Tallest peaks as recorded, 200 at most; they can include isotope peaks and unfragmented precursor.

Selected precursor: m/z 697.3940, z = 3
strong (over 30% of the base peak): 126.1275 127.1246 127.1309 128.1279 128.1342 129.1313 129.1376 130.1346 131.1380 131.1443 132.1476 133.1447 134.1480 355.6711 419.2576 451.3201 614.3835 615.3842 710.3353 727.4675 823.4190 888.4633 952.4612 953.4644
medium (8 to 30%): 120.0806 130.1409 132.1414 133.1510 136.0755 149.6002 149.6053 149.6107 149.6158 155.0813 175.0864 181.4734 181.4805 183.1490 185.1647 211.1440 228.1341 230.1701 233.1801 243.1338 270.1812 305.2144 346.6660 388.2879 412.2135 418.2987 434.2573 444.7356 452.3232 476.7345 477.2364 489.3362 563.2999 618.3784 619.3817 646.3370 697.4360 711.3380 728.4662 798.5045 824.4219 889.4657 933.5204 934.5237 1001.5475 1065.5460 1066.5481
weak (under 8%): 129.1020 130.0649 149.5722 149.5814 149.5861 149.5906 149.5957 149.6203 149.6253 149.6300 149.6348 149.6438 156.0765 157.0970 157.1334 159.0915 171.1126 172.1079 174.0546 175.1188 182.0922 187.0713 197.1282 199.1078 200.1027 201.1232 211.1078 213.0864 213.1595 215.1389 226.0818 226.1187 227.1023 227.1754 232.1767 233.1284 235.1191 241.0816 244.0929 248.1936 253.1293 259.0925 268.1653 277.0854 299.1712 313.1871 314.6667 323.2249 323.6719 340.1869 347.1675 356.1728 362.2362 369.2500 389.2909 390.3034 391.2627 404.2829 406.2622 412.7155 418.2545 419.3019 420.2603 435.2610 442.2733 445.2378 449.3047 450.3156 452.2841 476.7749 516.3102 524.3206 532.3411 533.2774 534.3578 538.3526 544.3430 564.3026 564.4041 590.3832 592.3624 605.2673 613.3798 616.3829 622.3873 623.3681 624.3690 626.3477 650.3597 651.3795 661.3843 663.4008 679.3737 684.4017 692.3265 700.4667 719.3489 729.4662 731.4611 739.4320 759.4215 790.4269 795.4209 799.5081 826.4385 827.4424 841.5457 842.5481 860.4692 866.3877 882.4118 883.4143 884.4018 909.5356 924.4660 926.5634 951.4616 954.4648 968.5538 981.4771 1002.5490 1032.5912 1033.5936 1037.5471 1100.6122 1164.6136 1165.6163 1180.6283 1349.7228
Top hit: [+304.2071]-EEM[+15.9949]LEIVQAIYK[+304.2071]
Assignment confidence: 99%
Elemental formula: C82[13C]14H158N16[15N]4O28S
Backbone bonds with an ion: 11 of 11
From protein: Neuron-specific calcium-binding protein hippocalcin (HPCA, P84074)
Protein positions: 119-130
Taxon: Homo sapiens
Precursor neutral mass: 2089.160 Da
Peak assignments:
  451.32 y1
  614.38 y2
  727.47 y3
  798.50 y4
  926.56 y5
  434.26 b1
  563.30 b2
  710.34 b3
  823.42 b4
  952.46 b5
  1065.55 b6
  1164.61 b7
  909.54 y5-NH3
  646.34 b3-CH4SO
  692.33 b3-H2O
  759.42 b4-CH4SO
  888.46 b5-CH4SO
  1001.55 b6-CH4SO
  1100.61 b7-CH4SO
  406.26 a1
  795.42 a4
  924.47 a5
  1037.55 a6
  172.11 internal-QA-CO
  185.16 internal-IV-CO
  200.10 internal-QA
  213.16 internal-IV
  215.14 internal-LE-CO
  228.13 internal-VQ
  243.13 internal-LE
  277.09 internal-EM[+15.9949]
  299.17 internal-VQA
  313.19 internal-QAI
  136.08 immonium Y
  305.21 tag ion
  126.13 reporter ion
  127.12 reporter ion
  127.13 reporter ion
  128.13 reporter ion
  128.13 reporter ion
  129.13 reporter ion
  129.14 reporter ion
  130.13 reporter ion
  130.14 reporter ion
  131.14 reporter ion
  131.14 reporter ion
  132.14 reporter ion
  132.15 reporter ion
  133.14 reporter ion
  133.15 reporter ion
  134.15 reporter ion
  435.26 b1 M+1
  452.32 y1 M+1
  564.30 b2 M+1
  615.38 y2 M+1
  616.38 y2 M+2
  711.34 b3 M+1
  728.47 y3 M+1
  729.47 y3 M+2
  799.51 y4 M+1
  824.42 b4 M+1
  889.47 b5-CH4SO M+1
  953.46 b5 M+1
  954.46 b5 M+2
  1002.55 b6-CH4SO M+1
  1066.55 b6 M+1
  1165.62 b7 M+1

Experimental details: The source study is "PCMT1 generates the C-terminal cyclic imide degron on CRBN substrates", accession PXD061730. Organisms in this study: Homo sapiens and Mus musculus. Sample conditions: run type: fraction series; material: hippocampus; tmt channels: wild type and Crbn knockout mice (4 each); fraction: 7. Protein cleavage by trypsin. Recorded with HCD fragmentation (instrument: Orbitrap Eclipse).